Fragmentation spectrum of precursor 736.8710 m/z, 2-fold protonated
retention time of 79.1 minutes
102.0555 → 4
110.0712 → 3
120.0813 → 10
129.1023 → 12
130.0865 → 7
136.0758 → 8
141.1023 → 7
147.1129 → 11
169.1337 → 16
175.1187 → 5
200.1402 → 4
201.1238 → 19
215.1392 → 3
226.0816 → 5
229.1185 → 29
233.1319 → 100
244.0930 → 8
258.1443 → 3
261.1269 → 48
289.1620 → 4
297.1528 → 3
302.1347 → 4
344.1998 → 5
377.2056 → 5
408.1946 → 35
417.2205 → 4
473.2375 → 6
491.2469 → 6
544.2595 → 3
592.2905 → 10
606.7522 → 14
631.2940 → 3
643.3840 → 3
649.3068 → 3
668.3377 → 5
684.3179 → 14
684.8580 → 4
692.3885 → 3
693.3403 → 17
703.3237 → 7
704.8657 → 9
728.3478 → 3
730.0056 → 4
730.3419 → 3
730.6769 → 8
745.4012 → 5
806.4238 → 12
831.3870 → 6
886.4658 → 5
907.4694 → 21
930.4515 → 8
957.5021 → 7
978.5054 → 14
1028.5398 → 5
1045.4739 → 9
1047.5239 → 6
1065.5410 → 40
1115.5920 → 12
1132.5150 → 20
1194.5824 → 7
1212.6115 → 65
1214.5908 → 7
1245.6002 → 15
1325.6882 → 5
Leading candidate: M[Oxidation]IFSATLTTNTEK
Confidence: high
Alternatives: none
Chemical formula: C63H105N15O23S
Calculated mass: 1471.7228 Da
Matched intensity: 60%
Protein's organism: Saccharomyces cerevisiae
Measured neutral mass: 1471.727 Da
Order taken from the database: T11-E12
Peak identities:
m/z 102.0555: E immonium
m/z 120.0813: F immonium
m/z 129.1023: y1-H2O+
m/z 130.0865: y1-NH3+
m/z 147.1129: y1+
m/z 215.1392: int. TL
m/z 233.1319: a2+
m/z 258.1443: y2-H2O+
m/z 261.1269: b2+
m/z 377.2056: y3+
m/z 408.1946: b3+
m/z 473.2375: y4-H2O+
m/z 491.2469: y4+
m/z 592.2905: y5+
m/z 649.3068: b6-H2O+
m/z 693.3403: y6+
m/z 704.8657: precursor-CH4SO++
m/z 728.3478: precursor-NH3++
m/z 806.4238: y7+
m/z 907.4694: y8+
m/z 978.5054: y9+
m/z 1047.5239: y10-H2O+
m/z 1065.5410: y10+
m/z 1212.6115: y11+
m/z 1325.6882: y12+

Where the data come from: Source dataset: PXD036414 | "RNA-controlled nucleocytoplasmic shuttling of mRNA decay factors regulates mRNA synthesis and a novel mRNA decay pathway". Sample organism: Saccharomyces cerevisiae. Conditions of this sample: treatment: anti-FLAG pull-down (bait Xrn1-FLAG); extract: SDS-PAGE in-gel tryptic digest. The peptides result from digestion with trypsin. Note that the data were acquired on Q Exactive with HCD fragmentation.